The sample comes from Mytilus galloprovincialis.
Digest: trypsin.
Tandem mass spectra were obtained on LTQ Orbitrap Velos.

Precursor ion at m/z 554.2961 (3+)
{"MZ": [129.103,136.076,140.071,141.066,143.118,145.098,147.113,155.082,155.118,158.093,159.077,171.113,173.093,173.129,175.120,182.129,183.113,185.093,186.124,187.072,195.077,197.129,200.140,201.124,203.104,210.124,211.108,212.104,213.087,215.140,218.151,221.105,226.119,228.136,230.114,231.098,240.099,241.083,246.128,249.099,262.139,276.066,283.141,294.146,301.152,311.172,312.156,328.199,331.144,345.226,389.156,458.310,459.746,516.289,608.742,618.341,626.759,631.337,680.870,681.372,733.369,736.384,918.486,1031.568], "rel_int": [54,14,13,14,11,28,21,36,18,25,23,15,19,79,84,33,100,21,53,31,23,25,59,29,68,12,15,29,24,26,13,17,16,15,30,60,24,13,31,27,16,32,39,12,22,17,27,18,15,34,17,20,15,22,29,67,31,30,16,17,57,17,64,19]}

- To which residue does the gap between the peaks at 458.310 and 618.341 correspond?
  The gap comes to 160.031. The residue that fits is cysteine (C) with carbamidomethylation, residue mass 160.031.

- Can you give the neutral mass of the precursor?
  1659.866 Da, found by subtracting 1.00728 from the m/z and multiplying the difference by 3.

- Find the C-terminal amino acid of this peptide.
  R = arginine.

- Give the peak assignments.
  145.098 → a2
155.082 → b2-H2O
158.093 → y1-NH3
173.093 → b2
175.120 → y1
283.141 → b3-H2O
301.152 → b3
328.199 → y3-NH3
331.144 → internal C(cam)IG
345.226 → y3
458.310 → y4
459.746 → y8^2
516.289 → y9^2
618.341 → y5
631.337 → y11^2
680.870 → y12^2
681.372 → y12^2+i
733.369 → y6
736.384 → y13-NH3^2
918.486 → y8
1031.568 → y9

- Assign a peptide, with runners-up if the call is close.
  #1 ATQVTEIGKDC(cam)IGLR | 0.99

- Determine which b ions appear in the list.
  b2 and b3.